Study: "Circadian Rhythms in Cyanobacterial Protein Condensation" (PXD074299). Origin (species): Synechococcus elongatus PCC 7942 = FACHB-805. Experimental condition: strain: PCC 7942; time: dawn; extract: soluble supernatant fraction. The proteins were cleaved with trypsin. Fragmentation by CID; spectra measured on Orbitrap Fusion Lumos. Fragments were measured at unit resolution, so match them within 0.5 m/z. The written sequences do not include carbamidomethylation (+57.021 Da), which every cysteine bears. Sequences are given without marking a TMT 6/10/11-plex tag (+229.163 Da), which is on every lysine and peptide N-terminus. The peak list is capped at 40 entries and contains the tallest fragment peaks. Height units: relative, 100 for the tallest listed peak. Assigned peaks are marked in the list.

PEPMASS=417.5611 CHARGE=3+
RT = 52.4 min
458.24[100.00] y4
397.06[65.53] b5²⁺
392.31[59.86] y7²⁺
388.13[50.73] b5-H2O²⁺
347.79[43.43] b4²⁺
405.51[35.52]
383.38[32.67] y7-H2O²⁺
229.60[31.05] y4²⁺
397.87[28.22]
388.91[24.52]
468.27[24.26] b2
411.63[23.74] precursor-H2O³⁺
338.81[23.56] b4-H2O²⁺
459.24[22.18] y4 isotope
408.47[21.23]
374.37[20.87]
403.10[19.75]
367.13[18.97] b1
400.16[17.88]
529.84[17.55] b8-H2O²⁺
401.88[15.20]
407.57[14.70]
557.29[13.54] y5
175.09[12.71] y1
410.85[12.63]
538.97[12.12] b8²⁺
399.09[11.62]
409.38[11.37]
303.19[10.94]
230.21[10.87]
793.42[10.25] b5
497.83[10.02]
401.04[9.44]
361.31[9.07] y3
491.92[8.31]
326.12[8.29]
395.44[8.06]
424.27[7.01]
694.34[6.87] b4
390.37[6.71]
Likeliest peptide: HTPEVPADR (99%)
Molecular formula: C51[13C]4H88N15[15N]O17
Calculated monoisotopic mass: 1249.6618 Da
Matched intensity: 65%
Backbone bonds with an ion: 6 of 8